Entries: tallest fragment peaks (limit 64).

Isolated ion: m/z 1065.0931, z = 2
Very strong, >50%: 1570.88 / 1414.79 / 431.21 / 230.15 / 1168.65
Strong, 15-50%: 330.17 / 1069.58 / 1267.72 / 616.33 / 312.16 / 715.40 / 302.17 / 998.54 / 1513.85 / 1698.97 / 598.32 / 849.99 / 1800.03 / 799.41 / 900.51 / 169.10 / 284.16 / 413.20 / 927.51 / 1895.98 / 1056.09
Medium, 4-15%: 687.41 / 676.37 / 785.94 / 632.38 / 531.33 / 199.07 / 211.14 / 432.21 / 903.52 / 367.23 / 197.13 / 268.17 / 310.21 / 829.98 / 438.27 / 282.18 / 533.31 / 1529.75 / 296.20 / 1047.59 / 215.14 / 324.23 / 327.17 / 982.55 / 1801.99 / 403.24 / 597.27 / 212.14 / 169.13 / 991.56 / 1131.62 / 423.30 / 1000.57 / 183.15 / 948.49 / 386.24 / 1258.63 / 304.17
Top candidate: [Acetyl]-SSITKGVFVVAAKRTAFGTF (prob. 0.99)
Calculated monoisotopic mass: 2128.1681 Da
Precursor mass error: +1.7 ppm
Intensity explained: 80%
Bond coverage: 15 of 19
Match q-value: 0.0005
From protein: Mitochondrial 3-ketoacyl-coa thiolase (HERILL_LOCUS14965, A0A7R8V5Q8)
Location: 2-21
Taxon: Hermetia illucens
Peaks accounted for:
197.13	int IT-18
199.07	b2-18
212.14	int TK-18
215.14	int IT
230.15	int TK
302.17	a3
304.17	int GVF
312.16	b3-18
330.17	b3
386.24	int TKGV
403.24	int GVFV
413.20	b4-18
431.21	b4
598.32	b6-18
616.33	b6
687.41	a7
715.40	b7
785.94	y15^2
799.41	y7
829.98	b16^2
849.99	y16^2
900.51	y17^2
903.52	b17^2
927.51	y8
982.55	b19^2
991.56	y19-18^2
998.54	y9
1000.57	y19^2
1056.09	p-18^2
1069.58	y10
1168.65	y11
1267.72	y12
1414.79	y13
1513.85	y14
1570.88	y15
1698.97	y16
1800.03	y17

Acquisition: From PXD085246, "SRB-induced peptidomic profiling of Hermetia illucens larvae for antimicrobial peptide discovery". The sample analysed here came from Hermetia illucens. Conditions of this sample: material: whole larvae; time: fifth-instar larvae, 24 h after challenge; treatment: untreated control; extract: 8 M urea lysate, ultrafiltration filtrate (peptides). Digestion protocol: none (no protease). Fragmentation: HCD; instrument: Q Exactive HF-X.